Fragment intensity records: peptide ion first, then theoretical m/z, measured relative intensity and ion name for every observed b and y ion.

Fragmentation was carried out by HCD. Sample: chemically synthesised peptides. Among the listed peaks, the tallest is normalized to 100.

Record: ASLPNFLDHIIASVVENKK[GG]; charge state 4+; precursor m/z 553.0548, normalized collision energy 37
131.081	19	y1 2+
159.076	22	b2
261.156	6	y1
272.160	3	b3
389.251	42	y2
483.256	4	b5
503.294	63	y3
554.793	13	b10 2+
576.321	6	y14 3+
632.336	100	y4
731.405	83	y5
830.473	16	y6
863.978	5	y14 2+
917.505	34	y7
920.999	8	y15 2+
969.526	3	y16 2+
988.542	45	y8
995.495	5	b9
1101.626	31	y9
1108.579	19	b10
1214.710	7	y10
1221.663	5	b11

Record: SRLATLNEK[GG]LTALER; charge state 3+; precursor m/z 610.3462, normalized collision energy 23
175.119	8	y1
244.140	3	b2
295.169	1	y5 2+
304.162	10	y2
351.711	2	y6 2+
357.224	2	b3
378.722	3	b7 2+
417.246	13	y3
428.262	10	b4
443.243	4	b8 2+
472.780	20	y7 2+
488.283	28	y4
529.309	11	b5
537.301	18	y8 2+
564.312	51	b9 2+
589.330	100	y5
594.323	18	y9 2+
620.854	51	b10 2+
642.393	28	b6
650.865	4	y10 2+
671.378	18	b11 2+
701.388	3	y11 2+
702.414	71	y6
706.896	9	b12 2+
756.436	27	b7
763.438	8	b13 2+
793.449	2	y13 2+
827.960	6	b14 2+
885.479	19	b8
944.552	9	y7
1073.595	3	y8
1127.617	2	b9
1187.638	1	y9

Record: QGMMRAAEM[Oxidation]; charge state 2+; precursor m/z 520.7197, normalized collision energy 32
166.053	100	y1
186.087	9	b2
295.096	8	y2
317.128	7	b3
437.170	3	y4
438.197	14	b8 2+
593.271	18	y5
604.269	3	b5
724.312	23	y6
746.344	7	b7
855.352	19	y7
875.386	18	b8
912.374	25	y8

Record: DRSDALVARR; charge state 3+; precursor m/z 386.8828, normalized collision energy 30
166.114	2	y2 2+
175.119	50	y1
201.632	4	y3 2+
251.166	14	y4 2+
272.135	5	b2
307.708	9	y5 2+
331.220	4	y2
343.227	100	y6 2+
359.167	11	b3
400.741	11	y7 2+
402.257	29	y3
444.257	70	y8 2+
474.194	71	b4
492.765	30	b9 2+
501.326	18	y4
545.231	87	b5
658.315	50	b6
757.384	5	b7
828.421	4	b8

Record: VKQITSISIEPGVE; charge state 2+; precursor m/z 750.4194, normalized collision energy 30
148.060	8	y1
228.171	2	b2
247.129	10	y2
304.150	3	y3
356.229	3	b3
401.203	100	y4
469.313	4	b4
530.246	4	y5
570.361	3	b5
627.359	1	b12 2+
657.393	3	b6
770.477	7	b7
857.509	3	b8
970.593	4	b9
1099.636	16	b10
1253.710	3	b12

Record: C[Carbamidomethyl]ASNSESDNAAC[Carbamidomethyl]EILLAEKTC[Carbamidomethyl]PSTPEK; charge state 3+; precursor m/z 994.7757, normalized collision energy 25
232.075	60	b2
319.107	43	b3
373.208	38	y3
433.150	17	b4
520.182	13	b5
624.300	8	y11 2+
658.341	8	y6
680.842	7	y12 2+
737.385	14	y13 2+
818.371	7	y7
919.419	15	y8
938.463	15	y16 2+
973.982	25	y17 2+
1009.500	19	y18 2+
1036.364	11	b10
1047.514	8	y9
1066.522	45	y19 2+
1124.035	29	y20 2+
1167.551	100	y21 2+
1176.557	11	y10
1232.073	75	y22 2+
1247.594	24	y11
1275.589	74	y23 2+
1332.610	45	y24 2+
1360.678	13	y12
1376.126	85	y25 2+

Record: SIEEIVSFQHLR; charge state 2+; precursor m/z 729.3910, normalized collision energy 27
175.119	11	y1
201.123	40	b2
288.203	11	y2
330.166	24	b3
394.214	2	y6 2+
425.262	16	y3
443.748	4	y7 2+
459.209	72	b4
500.290	8	y8 2+
553.320	19	y4
564.812	13	y9 2+
572.293	26	b5
629.333	47	y10 2+
671.361	7	b6
685.875	4	y11 2+
700.389	27	y5
758.393	3	b7
787.421	97	y6
886.489	100	y7
999.573	31	y8
1128.616	22	y9
1170.579	3	b10
1257.659	24	y10
1283.663	3	b11

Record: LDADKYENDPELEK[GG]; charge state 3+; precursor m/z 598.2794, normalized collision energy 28
229.118	80	b2
261.156	97	y1
300.155	9	b3
365.193	30	y5 2+
390.198	35	y2
415.182	6	b4
418.195	4	b7 2+
503.282	38	y3
532.730	18	b9 2+
543.277	4	b5
581.257	5	b10 2+
632.325	6	y4
645.778	13	b11 2+
689.828	3	y10 2+
706.341	9	b6
729.378	100	y5
747.341	14	y11 2+
766.841	4	b13 2+
782.860	49	y12 2+
835.383	15	b7
840.373	59	y13 2+
844.405	12	y6
949.426	9	b8
958.448	6	y7
1064.453	53	b9
1087.490	6	y8
1250.554	8	y9
1290.548	26	b11

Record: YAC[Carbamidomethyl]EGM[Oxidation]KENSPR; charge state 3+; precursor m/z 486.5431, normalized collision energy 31
175.119	2	y1
235.108	26	b2
272.172	8	y2
359.204	7	y3
365.696	5	y6 2+
395.138	6	b3
439.213	3	y7 2+
467.724	28	y8 2+
473.247	18	y4
532.245	20	y9 2+
602.289	21	y5
612.261	100	y10 2+
647.779	84	y11 2+
730.384	11	y6
877.420	2	y7
934.441	7	y8
1063.484	3	y9

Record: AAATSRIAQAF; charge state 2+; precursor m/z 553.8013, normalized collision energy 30
143.081	55	b2
166.086	100	y1
214.119	26	b3
237.123	60	y2
315.166	6	b4
365.182	8	y3
435.743	29	b9 2+
471.262	11	b10 2+
558.299	12	b6
671.383	19	b7
705.404	8	y6
742.421	55	b8
792.436	32	y7
870.479	71	b9
893.484	42	y8
941.516	36	b10
964.521	65	y9

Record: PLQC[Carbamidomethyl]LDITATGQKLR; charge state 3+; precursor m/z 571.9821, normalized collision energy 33
175.119	21	y1
211.144	43	b2
288.203	12	y2
301.193	11	y5 2+
339.203	35	b3
351.716	34	y6 2+
387.235	19	y7 2+
416.298	15	y3
437.759	32	y8 2+
494.301	16	y9 2+
499.233	20	b4
544.357	15	y4
551.814	17	y10 2+
601.378	81	y5
608.356	16	y11 2+
612.317	15	b5
688.372	41	y12 2+
702.426	100	y6
713.872	3	b13 2+
727.344	94	b6
752.401	35	y13 2+
773.463	89	y7
808.943	24	y14 2+
840.428	14	b7
874.510	93	y8
941.476	5	b8
987.595	20	y9
1012.513	2	b9
1102.621	25	y10
1215.706	12	y11
1375.736	5	y12

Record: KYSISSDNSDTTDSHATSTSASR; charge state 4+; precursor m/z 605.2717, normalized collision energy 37
175.119	11	y1
262.151	8	y2
292.166	13	b2
333.188	11	y3
379.198	11	b3
420.220	25	y4
448.211	6	b8 2+
459.225	31	y9 2+
491.727	2	b9 2+
492.282	22	b4
502.741	27	y10 2+
521.268	23	y5
560.255	27	y11 2+
579.314	8	b5
608.300	44	y6
610.779	36	y12 2+
661.303	43	y13 2+
666.346	7	b6
709.348	86	y7
718.816	27	y14 2+
762.332	20	y15 2+
780.385	100	y8
781.373	68	b7
819.354	4	y16 2+
819.848	5	b15 2+
895.416	11	b8
917.444	26	y9
1004.476	15	y10
1097.475	2	b10
1119.503	12	y11
1220.550	5	y12